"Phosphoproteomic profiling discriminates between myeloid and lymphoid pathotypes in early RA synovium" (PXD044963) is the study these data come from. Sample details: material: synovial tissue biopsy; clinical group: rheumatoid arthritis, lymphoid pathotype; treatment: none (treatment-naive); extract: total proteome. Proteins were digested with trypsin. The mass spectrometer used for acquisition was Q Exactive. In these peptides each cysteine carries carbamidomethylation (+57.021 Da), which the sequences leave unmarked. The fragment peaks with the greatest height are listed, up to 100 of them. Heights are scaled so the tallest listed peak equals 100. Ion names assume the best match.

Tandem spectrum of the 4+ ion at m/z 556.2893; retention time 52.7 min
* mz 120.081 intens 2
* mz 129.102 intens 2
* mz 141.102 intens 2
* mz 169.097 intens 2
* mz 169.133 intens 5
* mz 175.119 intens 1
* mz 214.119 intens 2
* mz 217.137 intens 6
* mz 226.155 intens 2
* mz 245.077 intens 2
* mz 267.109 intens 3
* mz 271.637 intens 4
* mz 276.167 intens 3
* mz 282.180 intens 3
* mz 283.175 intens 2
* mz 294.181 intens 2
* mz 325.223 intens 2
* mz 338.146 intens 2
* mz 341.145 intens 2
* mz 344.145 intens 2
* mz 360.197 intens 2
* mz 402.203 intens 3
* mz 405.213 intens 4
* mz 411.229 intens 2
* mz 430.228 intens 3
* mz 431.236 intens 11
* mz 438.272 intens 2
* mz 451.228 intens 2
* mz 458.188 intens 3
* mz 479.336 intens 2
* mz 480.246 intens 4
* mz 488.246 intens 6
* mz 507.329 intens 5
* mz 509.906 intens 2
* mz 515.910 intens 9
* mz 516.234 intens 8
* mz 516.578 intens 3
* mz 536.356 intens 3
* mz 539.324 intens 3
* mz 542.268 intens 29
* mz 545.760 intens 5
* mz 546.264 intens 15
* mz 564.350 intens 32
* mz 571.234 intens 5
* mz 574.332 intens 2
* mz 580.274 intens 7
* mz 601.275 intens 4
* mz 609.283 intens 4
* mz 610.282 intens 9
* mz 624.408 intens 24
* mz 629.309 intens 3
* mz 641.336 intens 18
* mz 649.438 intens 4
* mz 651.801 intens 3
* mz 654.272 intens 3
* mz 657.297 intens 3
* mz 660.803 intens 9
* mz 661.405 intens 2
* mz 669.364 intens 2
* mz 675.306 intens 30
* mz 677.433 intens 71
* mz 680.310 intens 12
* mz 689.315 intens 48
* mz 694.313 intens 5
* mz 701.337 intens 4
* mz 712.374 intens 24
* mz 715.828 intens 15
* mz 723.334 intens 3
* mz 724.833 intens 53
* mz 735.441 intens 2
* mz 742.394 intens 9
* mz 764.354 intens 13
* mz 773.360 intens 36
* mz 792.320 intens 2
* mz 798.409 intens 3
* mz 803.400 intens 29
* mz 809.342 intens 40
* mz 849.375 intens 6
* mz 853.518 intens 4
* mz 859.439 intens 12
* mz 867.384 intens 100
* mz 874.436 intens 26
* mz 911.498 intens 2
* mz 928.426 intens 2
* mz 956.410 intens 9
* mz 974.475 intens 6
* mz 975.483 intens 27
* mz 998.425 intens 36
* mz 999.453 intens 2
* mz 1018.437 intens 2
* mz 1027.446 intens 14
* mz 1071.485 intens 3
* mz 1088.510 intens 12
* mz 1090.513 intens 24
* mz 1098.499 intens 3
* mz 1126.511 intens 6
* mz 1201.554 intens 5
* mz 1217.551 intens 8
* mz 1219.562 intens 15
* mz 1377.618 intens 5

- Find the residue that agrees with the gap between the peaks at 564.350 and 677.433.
  Difference 113.083, in line with leucine or isoleucine (L/I) (residue mass 113.084).

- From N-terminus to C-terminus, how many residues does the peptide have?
  The peptide is 22 residues long.

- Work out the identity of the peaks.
  y_1 +R 175.12 | y_3 +AN 360.20 | y_4 +A 431.24 | y_5 +D 546.26 | y_6 +E 675.31 | y_7 +K 803.40 | y_7^2 402.20 | y_8 +A 874.44 | y_9 +T 975.48 | y_9^2 488.25 | y_10 +D 1090.51 | y_10^2 545.76 | y_11 +E 1219.56 | y_11^2 610.28 | y_12^2 +T 660.80 | y_13 +G 1377.62 | y_13^2 689.32 | y_14^2 +A 724.83 | y_15^2 +P 773.36 | y_15^3 515.91 | b_6 564.35 | b_7 +L 677.43 | y_6-18 657.30 | y_11-18 1201.55 | y_11-18^2 601.28 | y_12-18^2 651.80 | y_13-18^2 680.31 | y_14-18^2 715.83 | y_15-18^2 764.35 | a_6 536.36 | a_7 649.44 | internal PA-28 141.10 | internal PA 169.10 | internal PK 226.16 | internal ED 245.08 | internal PAL 282.18 | internal GPK 283.18 | internal TAKE 430.23 | internal PKPAL 507.33 | internal PAGTED 571.23

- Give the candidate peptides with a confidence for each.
  LGPKPALPAGTEDTAKEDAANR - 99%

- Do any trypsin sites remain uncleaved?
  After K16; 1 in total.

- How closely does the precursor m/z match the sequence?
  The calculated m/z equals 556.2907; accordingly, the error equals -2.6 ppm.

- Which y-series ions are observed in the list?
  y1, y3, y4, y5, y6, y7, y8, y9, y10, y11, y12, y13, y14 and y15.

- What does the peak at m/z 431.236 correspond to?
  It is y_4 at m/z 431.236: the last 4 residues (AANR), charge 1+.